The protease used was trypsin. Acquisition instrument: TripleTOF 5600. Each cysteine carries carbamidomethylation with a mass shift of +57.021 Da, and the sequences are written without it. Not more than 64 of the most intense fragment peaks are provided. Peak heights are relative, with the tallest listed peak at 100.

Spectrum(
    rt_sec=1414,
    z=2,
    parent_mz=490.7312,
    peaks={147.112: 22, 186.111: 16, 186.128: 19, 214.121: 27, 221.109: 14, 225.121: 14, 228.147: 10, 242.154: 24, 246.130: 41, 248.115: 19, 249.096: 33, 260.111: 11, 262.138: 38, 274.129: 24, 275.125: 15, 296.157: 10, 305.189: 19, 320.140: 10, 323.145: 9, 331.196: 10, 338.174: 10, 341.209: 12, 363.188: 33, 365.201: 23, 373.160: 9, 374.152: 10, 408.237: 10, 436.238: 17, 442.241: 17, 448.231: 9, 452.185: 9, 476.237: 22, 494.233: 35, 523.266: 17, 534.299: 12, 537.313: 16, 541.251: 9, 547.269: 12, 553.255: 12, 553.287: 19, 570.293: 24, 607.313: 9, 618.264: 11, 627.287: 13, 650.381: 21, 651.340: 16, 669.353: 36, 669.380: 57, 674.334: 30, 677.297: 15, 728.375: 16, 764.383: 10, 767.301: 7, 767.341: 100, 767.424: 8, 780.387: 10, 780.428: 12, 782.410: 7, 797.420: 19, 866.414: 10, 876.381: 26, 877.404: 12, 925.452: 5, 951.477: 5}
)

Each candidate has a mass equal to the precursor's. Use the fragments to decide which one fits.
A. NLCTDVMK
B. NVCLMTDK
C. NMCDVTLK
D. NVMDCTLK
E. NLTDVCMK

Candidate B: NVCLMTDK. Ion types: b and y; matched: 2 for A, 10 for B, 2 for C, 4 for D and 2 for E.

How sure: secure, 99%
Labelled peaks: 147.112 y1, 262.138 y2, 363.188 y3, 494.233 y4, 607.313 y5, 767.341 y6, 866.414 y7, 214.121 b2, 374.152 b3, 618.264 b5